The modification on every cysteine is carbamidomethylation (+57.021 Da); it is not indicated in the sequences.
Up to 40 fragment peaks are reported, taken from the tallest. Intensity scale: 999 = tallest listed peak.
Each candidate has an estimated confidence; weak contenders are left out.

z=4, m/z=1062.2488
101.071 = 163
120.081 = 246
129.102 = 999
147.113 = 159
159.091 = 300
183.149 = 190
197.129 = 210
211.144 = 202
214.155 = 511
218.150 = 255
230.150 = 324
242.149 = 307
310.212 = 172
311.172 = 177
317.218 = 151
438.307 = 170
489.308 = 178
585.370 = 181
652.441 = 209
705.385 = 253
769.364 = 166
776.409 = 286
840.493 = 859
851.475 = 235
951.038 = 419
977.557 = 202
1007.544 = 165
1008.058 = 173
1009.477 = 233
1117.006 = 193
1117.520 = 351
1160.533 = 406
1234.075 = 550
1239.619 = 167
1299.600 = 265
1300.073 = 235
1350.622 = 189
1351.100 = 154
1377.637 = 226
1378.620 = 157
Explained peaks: 129.10 -> y(1)-H2O | 1234.08 -> y(24)++ | 1160.53 -> y(23)++ | 230.15 -> b(2) | 242.15 -> AVA internal | 159.09 -> imm. W | 776.41 -> y(8) | 1299.60 -> y(25)++ | 218.15 -> y(2) | 705.39 -> y(7) | 120.08 -> imm. F | 1377.64 -> y(14) | 1117.01 -> y(22)++ | 489.31 -> y(5) | 310.21 -> PIV internal | 438.31 -> KPIV internal | 101.07 -> imm. Q | 147.11 -> y(1) | 317.22 -> y(3)
Possible sequences:
1. TKPIVCWCIGTCATMFSSEVQFGHAGACANQASETAVAK	probable
Elemental formula: C180H281N51O58S5 | Error: +10.6 ppm | Share of listed intensity explained: 51% | Backbone bonds with an ion: 12 of 38 | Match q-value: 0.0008 | Organism: Homo sapiens

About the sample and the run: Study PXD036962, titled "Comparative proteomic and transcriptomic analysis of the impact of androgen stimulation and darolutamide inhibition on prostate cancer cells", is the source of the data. The sample under study is from Homo sapiens. The sample: strain: VCaP; material: prostate cancer cell line. Protease used: trypsin. The peptide ions were fragmented by HCD; the mass spectrometer was Q Exactive Plus.